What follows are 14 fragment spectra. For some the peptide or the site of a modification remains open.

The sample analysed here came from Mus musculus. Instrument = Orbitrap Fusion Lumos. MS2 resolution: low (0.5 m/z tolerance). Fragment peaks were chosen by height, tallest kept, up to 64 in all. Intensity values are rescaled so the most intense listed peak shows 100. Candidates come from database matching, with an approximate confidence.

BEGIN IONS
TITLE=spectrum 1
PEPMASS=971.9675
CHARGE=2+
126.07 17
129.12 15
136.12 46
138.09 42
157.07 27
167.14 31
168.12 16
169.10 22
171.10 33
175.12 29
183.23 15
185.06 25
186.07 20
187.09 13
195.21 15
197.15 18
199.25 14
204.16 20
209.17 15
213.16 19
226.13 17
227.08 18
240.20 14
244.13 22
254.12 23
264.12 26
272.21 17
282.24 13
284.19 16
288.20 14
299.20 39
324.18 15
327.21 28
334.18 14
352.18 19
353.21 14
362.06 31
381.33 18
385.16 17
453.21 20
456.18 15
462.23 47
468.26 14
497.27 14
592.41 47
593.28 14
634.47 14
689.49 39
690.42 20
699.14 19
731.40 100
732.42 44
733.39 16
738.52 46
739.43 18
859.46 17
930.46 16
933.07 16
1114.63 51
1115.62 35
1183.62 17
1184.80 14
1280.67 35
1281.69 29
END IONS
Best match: VALPSPPS[+79.9663]PSAQPGDSSLR (fairly high)
Elemental formula: C80H132N23O31P; Mass error: +0.4 ppm; Bonds covered: 9 of 18
Identified fragments: 175.12 y1, 288.20 y2, 462.23 y4, 859.46 y8, 930.46 y9, 738.52 y14^2, 171.10 b2, 284.19 b3, 381.33 b4, 468.26 b5, 157.07 y1-H2O, 1183.62 y12-H3PO4, 592.41 y12-H3PO4^2, 1280.67 y13-H3PO4, 689.49 y14-H3PO4^2, 634.47 y6 or a7, 731.40 y7 or b8-H3PO4, 1114.63 y11 or b12-H3PO4, 1184.80 y12-H3PO4 M+1

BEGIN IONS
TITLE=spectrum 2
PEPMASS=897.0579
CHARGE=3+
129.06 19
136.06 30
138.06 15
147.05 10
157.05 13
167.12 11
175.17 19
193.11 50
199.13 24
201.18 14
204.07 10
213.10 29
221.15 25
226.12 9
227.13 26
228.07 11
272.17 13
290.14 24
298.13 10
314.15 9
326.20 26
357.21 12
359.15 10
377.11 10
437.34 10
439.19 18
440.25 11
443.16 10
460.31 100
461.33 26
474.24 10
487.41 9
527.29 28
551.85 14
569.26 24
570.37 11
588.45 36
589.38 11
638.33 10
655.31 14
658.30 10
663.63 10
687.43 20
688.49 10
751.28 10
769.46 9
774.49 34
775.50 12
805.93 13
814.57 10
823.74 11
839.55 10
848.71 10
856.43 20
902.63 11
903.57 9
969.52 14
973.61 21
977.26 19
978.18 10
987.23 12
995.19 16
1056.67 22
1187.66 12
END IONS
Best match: GYSSPEPDIQDSSGS[+79.9663]EAQSVKPSTR (low); else GYSSPEPDIQDSS[+79.9663]GSEAQSVKPSTR (very low); else GYSS[+79.9663]PEPDIQDSSGSEAQSVKPSTR (very low); else GYS[+79.9663]SPEPDIQDSSGSEAQSVKPSTR (very low)
The doubt is over which residue is modified.
Identified fragments (top candidate): 175.17 y1, 460.31 y4, 588.45 y5, 687.43 y6, 774.49 y7, 902.63 y8, 973.61 y9, 487.41 y9^2, 551.85 y10^2, 221.15 b2, 290.14 b3-H2O, 474.24 b5-H2O, 193.11 a2, 136.06 imm Y, 461.33 y4 M+1, 589.38 y5 M+1, 688.49 y6 M+1, 775.50 y7 M+1

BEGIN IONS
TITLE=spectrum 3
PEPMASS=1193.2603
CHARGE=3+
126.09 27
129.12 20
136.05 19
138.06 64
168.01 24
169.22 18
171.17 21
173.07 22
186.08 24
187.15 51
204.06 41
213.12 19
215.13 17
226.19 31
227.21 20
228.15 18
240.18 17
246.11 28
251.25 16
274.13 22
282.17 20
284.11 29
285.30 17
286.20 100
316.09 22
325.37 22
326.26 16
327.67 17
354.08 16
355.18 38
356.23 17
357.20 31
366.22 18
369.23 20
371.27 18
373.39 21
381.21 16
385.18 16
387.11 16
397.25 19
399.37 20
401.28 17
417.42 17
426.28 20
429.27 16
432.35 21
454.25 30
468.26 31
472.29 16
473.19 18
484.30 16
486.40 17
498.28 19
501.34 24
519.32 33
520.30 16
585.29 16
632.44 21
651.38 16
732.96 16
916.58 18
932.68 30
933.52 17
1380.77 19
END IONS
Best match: no confident match

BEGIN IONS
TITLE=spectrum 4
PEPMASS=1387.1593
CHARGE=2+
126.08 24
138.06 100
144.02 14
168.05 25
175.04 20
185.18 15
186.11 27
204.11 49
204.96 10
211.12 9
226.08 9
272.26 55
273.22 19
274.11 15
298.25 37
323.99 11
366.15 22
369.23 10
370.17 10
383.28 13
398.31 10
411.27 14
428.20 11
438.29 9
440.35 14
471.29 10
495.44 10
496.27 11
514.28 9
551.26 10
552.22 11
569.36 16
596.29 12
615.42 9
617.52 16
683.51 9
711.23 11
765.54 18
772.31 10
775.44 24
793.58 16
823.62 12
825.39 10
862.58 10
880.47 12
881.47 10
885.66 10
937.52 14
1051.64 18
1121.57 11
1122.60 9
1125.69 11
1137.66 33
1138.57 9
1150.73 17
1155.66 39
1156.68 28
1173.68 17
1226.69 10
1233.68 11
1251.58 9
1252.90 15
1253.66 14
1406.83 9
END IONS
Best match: SPLLSASHSGNVTPTAPPYLQESS[+79.9663]PR (fairly high); else SPLLSASHSGNVTPTAPPYLQES[+79.9663]SPR (very low)
The doubt is over which residue is modified.
Elemental formula: C117H186N33O43P; Mass error: -2.9 ppm; Bonds covered: 11 of 25
Identified fragments (top candidate): 175.04 y1, 272.26 y2, 185.18 b2, 298.25 b3, 411.27 b4, 569.36 b6, 793.58 b8, 880.47 b9, 937.52 b10, 1051.64 b11, 1150.73 b12, 428.20 y4-H3PO4, 1155.66 y10-H3PO4, 1226.69 y11-H3PO4, 551.26 b6-H2O, 775.44 b8-H2O, 862.58 b9-H2O, 1233.68 b13-H2O, 383.28 a4, 765.54 a8

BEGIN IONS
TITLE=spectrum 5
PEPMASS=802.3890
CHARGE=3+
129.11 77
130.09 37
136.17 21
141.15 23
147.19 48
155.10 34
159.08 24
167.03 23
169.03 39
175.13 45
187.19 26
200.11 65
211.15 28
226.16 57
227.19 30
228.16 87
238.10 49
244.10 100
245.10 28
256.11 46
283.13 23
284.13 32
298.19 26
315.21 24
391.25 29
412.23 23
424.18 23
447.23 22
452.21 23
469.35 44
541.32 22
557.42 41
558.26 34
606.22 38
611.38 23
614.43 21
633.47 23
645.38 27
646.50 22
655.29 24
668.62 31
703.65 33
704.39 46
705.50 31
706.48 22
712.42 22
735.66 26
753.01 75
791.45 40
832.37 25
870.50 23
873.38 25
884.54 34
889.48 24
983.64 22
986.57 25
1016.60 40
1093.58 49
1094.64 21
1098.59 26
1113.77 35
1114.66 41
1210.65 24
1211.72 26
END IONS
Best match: none found

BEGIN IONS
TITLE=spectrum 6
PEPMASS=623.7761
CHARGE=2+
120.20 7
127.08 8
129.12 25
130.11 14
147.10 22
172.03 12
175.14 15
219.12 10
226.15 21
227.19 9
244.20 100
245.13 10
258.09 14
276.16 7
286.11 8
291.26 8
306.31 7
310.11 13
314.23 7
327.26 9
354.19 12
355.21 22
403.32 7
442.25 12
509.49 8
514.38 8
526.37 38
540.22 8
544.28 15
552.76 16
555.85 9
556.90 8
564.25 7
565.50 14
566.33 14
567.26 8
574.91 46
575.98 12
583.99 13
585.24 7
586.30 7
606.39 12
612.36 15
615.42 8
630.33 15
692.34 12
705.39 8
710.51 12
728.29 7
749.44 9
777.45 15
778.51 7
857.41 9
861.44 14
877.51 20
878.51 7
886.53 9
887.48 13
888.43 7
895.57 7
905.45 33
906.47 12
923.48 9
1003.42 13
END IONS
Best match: RT[+79.9663]SDSTFQPK (medium); else RTS[+79.9663]DSTFQPK (very low)
The doubt is over which residue is modified.
Identified fragments (top candidate): 147.10 y1, 244.20 y2, 540.22 b4, 314.23 b5^2, 728.29 b6, 1003.42 b8, 226.15 y2-H2O, 355.21 y3-NH3, 327.26 b3-H3PO4, 442.25 b4-H3PO4, 630.33 b6-H3PO4, 777.45 b7-H3PO4, 857.41 b7-H2O, 905.45 b8-H3PO4, 310.11 a2, 129.12 a1 or y1-H2O, 354.19 y3-H2O or y6^2, 574.91 precursor-H3PO4^2, 120.20 imm F, 778.51 b7-H3PO4 M+1, 906.47 b8-H3PO4 M+1

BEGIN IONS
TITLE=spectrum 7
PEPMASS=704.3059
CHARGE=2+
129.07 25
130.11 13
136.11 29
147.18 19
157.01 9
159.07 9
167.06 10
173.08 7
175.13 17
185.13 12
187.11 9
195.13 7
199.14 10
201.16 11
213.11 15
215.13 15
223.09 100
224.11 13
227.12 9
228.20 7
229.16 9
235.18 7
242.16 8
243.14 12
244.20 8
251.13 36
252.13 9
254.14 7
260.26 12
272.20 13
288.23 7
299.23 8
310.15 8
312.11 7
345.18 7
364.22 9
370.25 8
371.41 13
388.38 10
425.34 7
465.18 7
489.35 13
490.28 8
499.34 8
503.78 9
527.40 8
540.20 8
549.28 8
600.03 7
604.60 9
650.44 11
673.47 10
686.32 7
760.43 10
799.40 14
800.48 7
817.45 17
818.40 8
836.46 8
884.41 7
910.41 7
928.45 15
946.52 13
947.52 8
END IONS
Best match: SYLEGSS[+79.9663]DTQLK (low); else SYLEGS[+79.9663]SDTQLK (low)
The doubt is over which residue is modified.
Identified fragments (top candidate): 147.18 y1, 260.26 y2, 388.38 y3, 489.35 y4, 604.60 y5, 251.13 b2, 364.22 b3, 129.07 y1-H2O, 242.16 y2-H2O, 243.14 y2-NH3, 370.25 y3-H2O, 673.47 y6-H3PO4, 760.43 y7-H3PO4, 817.45 y8-H3PO4, 946.52 y9-H3PO4, 223.09 a2, 465.18 a4, 136.11 imm Y, 818.40 y8-H3PO4 M+1, 947.52 y9-H3PO4 M+1

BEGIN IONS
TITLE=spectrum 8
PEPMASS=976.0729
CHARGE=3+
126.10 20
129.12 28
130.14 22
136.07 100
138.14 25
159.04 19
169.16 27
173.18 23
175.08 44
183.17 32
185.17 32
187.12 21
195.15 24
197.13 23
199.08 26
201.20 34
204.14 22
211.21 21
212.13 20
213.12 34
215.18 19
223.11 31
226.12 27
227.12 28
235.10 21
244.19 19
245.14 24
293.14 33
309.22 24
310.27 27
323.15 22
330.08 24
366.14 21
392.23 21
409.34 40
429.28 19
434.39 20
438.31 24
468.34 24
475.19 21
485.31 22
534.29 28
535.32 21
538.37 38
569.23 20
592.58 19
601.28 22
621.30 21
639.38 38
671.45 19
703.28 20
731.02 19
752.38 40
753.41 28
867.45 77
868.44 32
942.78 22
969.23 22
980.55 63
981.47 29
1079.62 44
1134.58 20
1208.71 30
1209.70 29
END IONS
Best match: unassigned

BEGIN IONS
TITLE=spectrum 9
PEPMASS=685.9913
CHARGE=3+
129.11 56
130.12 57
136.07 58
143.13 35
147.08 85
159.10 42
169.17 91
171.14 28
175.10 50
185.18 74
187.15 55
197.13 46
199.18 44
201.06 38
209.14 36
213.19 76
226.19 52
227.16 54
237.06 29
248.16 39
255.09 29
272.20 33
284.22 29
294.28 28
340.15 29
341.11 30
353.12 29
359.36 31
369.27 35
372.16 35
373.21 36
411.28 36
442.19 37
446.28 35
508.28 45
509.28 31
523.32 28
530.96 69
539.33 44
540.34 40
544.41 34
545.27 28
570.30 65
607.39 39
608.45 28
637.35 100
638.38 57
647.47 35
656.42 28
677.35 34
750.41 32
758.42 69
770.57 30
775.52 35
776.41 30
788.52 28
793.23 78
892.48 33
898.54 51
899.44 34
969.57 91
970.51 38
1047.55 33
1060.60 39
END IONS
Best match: LWAHVYAGAPVSS[+79.9663]PEYTK (medium); else LWAHVYAGAPVS[+79.9663]SPEYTK (very low)
The doubt is over which residue is modified.
Identified fragments (top candidate): 147.08 y1, 248.16 y2, 411.28 y3, 540.34 y4, 637.35 y5, 544.41 y9^2, 508.28 b4, 255.09 b4^2, 607.39 b5, 770.57 b6, 898.54 b8, 969.57 b9, 129.11 y1-H2O, 523.32 y4-NH3, 892.48 y8-H3PO4, 272.20 a2, 136.07 imm Y, 159.10 imm W, 899.44 b8 M+1, 970.51 b9 M+1

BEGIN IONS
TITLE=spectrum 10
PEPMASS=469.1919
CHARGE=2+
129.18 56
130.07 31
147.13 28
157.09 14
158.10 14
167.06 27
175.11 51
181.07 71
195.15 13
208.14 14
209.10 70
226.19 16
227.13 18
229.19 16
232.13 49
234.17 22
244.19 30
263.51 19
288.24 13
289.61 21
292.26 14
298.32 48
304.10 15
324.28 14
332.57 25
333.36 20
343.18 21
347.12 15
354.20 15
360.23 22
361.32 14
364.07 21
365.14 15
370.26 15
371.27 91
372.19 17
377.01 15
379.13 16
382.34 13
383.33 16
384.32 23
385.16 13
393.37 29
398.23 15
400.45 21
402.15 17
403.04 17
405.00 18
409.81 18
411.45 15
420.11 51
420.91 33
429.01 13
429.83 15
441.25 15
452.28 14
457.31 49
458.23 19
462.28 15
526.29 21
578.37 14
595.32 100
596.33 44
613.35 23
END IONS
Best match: EPSS[+79.9663]PQGR (medium); else EPS[+79.9663]SPQGR (very low)
The doubt is over which residue is modified.
Identified fragments (top candidate): 175.11 y1, 232.13 y2, 360.23 y3, 457.31 y4, 227.13 b2, 157.09 y1-H2O, 526.29 y5-H3PO4, 613.35 y6-H3PO4, 209.10 b2-H2O, 420.11 precursor-H3PO4^2, 458.23 y4 M+1

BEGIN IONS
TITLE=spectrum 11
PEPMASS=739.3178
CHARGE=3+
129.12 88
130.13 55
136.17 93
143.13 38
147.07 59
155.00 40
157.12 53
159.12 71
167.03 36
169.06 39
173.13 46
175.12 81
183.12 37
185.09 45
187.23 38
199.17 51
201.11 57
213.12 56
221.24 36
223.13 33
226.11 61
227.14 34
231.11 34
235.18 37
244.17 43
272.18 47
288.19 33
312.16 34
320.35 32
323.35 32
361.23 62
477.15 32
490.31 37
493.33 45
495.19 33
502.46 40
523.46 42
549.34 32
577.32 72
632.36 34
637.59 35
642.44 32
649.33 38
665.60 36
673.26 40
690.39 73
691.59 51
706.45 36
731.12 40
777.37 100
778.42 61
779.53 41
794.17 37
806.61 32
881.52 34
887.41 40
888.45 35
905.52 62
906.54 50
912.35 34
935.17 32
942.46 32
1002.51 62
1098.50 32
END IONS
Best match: no peptide assigned

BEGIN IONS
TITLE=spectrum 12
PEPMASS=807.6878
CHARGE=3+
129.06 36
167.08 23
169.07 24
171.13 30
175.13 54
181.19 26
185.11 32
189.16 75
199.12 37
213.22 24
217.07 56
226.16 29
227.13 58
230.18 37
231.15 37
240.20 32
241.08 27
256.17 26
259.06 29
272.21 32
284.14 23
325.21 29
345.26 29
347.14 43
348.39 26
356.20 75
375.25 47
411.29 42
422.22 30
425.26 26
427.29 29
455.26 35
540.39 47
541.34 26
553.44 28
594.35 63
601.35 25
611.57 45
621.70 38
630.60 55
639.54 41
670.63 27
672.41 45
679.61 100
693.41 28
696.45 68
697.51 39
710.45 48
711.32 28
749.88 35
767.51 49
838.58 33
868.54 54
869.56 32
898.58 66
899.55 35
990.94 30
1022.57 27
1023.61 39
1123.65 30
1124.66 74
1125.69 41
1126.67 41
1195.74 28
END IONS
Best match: SEQPEEVLSS[+79.9663]EEETAGVEHVR (low); else SEQPEEVLS[+79.9663]SEEETAGVEHVR (low)
The doubt is over which residue is modified.
Identified fragments (top candidate): 175.13 y1, 411.29 y3, 540.39 y4, 696.45 y6, 767.51 y7, 868.54 y8, 1126.67 y10, 693.41 y18^3, 217.07 b2, 345.26 b3, 256.17 y2-H2O, 199.12 b2-H2O, 425.26 b4-NH3, 189.16 a2, 639.54 y5 or b11-H2O^2, 697.51 y6 M+1, 869.56 y8 M+1

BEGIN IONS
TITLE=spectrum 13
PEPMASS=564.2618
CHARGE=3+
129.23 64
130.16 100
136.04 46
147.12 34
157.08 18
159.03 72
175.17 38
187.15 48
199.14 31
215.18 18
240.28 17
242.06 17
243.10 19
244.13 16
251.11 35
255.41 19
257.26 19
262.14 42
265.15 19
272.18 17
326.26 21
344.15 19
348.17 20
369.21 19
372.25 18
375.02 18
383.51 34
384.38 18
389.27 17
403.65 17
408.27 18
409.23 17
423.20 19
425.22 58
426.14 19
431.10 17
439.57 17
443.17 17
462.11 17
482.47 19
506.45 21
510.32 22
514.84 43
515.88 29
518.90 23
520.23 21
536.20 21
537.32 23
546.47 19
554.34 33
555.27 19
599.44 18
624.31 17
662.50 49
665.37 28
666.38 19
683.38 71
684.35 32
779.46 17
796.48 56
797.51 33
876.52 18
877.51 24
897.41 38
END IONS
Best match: KKS[+79.9663]PSWTIEEYDK (medium); else KKSPS[+79.9663]WTIEEYDK (very low)
The doubt is over which residue is modified.
Identified fragments (top candidate): 147.12 y1, 262.14 y2, 425.22 y3, 554.34 y4, 683.38 y5, 796.48 y6, 897.41 y7, 257.26 b2, 129.23 b2^2, 326.26 b3-H3PO4, 510.32 b5-H3PO4, 520.23 b9-H3PO4^2, 423.20 b4-H3PO4 or b10^3, 136.04 imm Y, 159.03 imm W, 426.14 y3 M+1, 684.35 y5 M+1, 797.51 y6 M+1

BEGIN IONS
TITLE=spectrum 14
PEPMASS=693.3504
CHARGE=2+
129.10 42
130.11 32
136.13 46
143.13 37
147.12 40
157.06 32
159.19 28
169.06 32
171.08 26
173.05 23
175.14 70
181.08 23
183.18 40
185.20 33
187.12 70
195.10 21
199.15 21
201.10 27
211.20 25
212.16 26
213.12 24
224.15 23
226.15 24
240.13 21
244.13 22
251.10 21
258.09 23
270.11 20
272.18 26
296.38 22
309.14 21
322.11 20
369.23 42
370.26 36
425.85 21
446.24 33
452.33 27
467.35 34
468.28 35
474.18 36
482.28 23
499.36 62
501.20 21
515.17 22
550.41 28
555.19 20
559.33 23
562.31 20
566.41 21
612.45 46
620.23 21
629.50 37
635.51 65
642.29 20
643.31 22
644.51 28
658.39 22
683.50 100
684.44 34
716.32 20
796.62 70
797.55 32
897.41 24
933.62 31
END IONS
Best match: SS[+79.9663]PTHLALPNIR (medium); else S[+79.9663]SPTHLALPNIR (very low)
The doubt is over which residue is modified.
Identified fragments (top candidate): 175.14 y1, 499.36 y4, 612.45 y5, 683.50 y6, 796.62 y7, 933.62 y8, 467.35 y8^2, 566.41 y10^2, 157.06 b2-H3PO4, 562.31 a5, 644.51 precursor-H3PO4^2, 797.55 y7 M+1